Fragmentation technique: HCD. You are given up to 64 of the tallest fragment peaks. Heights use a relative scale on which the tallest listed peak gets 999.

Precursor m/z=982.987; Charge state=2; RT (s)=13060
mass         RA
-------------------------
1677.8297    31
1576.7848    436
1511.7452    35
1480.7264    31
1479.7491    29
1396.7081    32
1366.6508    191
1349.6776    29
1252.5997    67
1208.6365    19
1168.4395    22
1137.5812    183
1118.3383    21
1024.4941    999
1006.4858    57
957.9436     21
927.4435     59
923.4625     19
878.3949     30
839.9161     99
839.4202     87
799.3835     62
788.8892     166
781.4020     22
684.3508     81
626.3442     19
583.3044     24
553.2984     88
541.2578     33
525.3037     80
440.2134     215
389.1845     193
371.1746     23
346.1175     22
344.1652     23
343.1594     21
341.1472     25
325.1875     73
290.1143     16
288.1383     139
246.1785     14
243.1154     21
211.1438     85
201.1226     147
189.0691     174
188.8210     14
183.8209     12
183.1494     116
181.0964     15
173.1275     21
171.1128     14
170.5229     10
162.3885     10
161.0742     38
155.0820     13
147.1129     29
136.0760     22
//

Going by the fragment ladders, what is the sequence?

The precursor ion at m/z 982.987 carries charge 2+, so its neutral mass is 1963.959 Da.

The y ladder begins at 19.018 (water plus a proton) and is read from the C-terminus:
y1 147.1129: +128.0951 = K
y2 246.1785: +99.0656 = V
y? 583.3044: +337.1259 = an unresolved gap
y? 684.3508: +101.0464 = T
y? 799.3835: +115.0327 = D
y? 927.4435: +128.0600 = a mass that would fit Q, or A + G
y? 1024.4941: +97.0506 = P
y? 1137.5812: +113.0871 = L/I
y? 1252.5997: +115.0185 = D
y? 1366.6508: +114.0511 = N
y? 1479.7491: +113.0983 = L/I
y? 1576.7848: +97.0357 = P
y? 1677.8297: +101.0449 = T
Interval from the last y ion to the full peptide (MH+): 287.14 = a mass that would fit M + R, or T + W

b ions: N-terminus first, starting mass one proton (1.007):
b2 189.0691: +188.0618 = a mass that would fit G + M, or S + T
b3 288.1383: +99.0692 = V
b4 389.1845: +101.0462 = T

Sequence with mass gaps: <188.0618>VTPLNDLP<128.0600>DT<337.1259>VK. Any L could be I.

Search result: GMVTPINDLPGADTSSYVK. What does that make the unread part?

GM accounts for the 188.0618 gap (calc. 188.062).
GA accounts for the 128.0600 gap (calc. 128.059).
SSY accounts for the 337.1259 gap (calc. 337.127).
The peptide's calculated mass is 1963.956 Da.

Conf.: almost certain, 99%
Fragment matches:
- 136.0760: imm. Y
- 147.1129: y1+
- 155.0820: int PG
- 161.0742: a2+
- 173.1275: int VT-CO
- 183.1494: int PI-CO
- 189.0691: b2+
- 201.1226: int VT
- 211.1438: int PI
- 246.1785: y2+
- 288.1383: b3+
- 325.1875: int PIN
- 341.1472: int PGAD
- 343.1594: int IND
- 371.1746: b4-H2O+
- 389.1845: b4+
- 440.2134: int PIND
- 553.2984: int PINDL
- 583.3044: y5+
- 684.3508: y6+
- 788.8892: y15++
- 799.3835: y7+
- 839.4202: y16++
- 839.9161: y16++ M+1
- 923.4625: b9-H2O+
- 927.4435: y9+
- 1006.4858: y10-H2O+
- 1024.4941: y10+
- 1137.5812: y11+
- 1252.5997: y12+
- 1366.6508: y13+
- 1479.7491: y14+
- 1576.7848: y15+
- 1677.8297: y16+